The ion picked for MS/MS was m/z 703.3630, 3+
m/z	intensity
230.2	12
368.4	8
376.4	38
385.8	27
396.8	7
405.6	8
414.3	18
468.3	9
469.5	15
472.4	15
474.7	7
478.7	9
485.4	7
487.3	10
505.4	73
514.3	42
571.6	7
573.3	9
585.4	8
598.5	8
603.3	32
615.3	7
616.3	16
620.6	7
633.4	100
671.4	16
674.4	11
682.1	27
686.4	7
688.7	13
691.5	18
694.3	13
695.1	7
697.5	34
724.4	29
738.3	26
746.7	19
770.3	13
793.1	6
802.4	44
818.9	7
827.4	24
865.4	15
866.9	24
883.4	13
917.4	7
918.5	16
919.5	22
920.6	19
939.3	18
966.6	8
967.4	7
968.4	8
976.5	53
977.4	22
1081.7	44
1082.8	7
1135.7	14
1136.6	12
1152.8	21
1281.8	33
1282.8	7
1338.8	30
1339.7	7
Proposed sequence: (tmt)-LEMVYTDAEGHQQ(deam)K(tmt) 0.99
Monoisotopic mass: 2107.0662 Da
Mass error: +0.5 ppm
Matched intensity: 59%
Bonds covered: 12 of 13
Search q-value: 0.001
Protein: Isocitrate dehydrogenase [NADP] (PAPYR_1538, A0ABQ8USP9)
Location: 154-167
Species: Paratrimastix pyriformis
Precursor neutral mass: 2107.067 Da
Residues the ladder does not order: V4-Y5
Ion assignments:
376.4 → y1
385.8 → y4++
414.3 → y5++
472.4 → b2
487.3 → y2-H2O
505.4 → y2
514.3 → y7++
585.4 → b3-H2O
603.3 → b3
633.4 → y3
697.5 → p-H2O+++
738.3 → b11++
770.3 → y4
802.4 → b12++
818.9 → y12++
827.4 → y5
865.4 → b5
866.9 → b13++
883.4 → y13++
966.6 → b6
1081.7 → b7
1082.8 → b7 13C
1152.8 → b8
1281.8 → b9
1282.8 → b9 13C
1338.8 → b10
1339.7 → b10 13C

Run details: Species sampled: Paratrimastix pyriformis. Conditions of this sample: material: cells; tmt channels: differential centrifugation subcellular fractions (LOPIT). The digesting enzyme was trypsin. Fragmentation: CID; instrument: Orbitrap Fusion. Low-resolution MS/MS; allow 0.5 m/z on fragment masses.